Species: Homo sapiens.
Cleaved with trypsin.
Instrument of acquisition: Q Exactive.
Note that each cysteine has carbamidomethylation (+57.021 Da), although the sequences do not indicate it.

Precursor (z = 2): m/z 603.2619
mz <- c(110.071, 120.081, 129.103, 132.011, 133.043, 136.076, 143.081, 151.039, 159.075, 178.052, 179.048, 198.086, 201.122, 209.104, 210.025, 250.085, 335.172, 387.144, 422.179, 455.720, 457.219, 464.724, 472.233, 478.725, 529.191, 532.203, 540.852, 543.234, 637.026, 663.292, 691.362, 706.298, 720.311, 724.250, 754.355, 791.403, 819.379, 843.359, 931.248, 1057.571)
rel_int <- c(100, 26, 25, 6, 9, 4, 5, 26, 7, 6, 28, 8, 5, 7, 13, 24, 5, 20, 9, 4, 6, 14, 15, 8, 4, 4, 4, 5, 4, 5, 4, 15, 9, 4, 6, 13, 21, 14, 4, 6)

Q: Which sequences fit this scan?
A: ASGFHYGVHAC
Confidence in the match: 99%

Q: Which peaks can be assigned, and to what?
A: 110.07: H immonium; 120.08: F immonium; 133.04: C(cam) immonium; 136.08: Y immonium; 159.08: b2; 179.05: y1; 198.09: b3-H2O; 209.10: internal HA; 250.09: y2; 387.14: y3; 422.18: y7(2+); 457.22: internal HYGV; 478.73: b9(2+); 543.23: y5; 663.29: b6; 706.30: y6; 720.31: b7; 819.38: b8; 843.36: y7

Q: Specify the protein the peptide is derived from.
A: Nuclear receptor subfamily 1 group D member 1 (NR1D1, P20393), residues 139 to 149; the same sequence is also encoded elsewhere (other genes: 3).

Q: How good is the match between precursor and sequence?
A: m/z calculated: 603.2615. Resulting error: +0.7 ppm.

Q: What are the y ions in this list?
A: y1, y2, y3, y5, y6 and y7.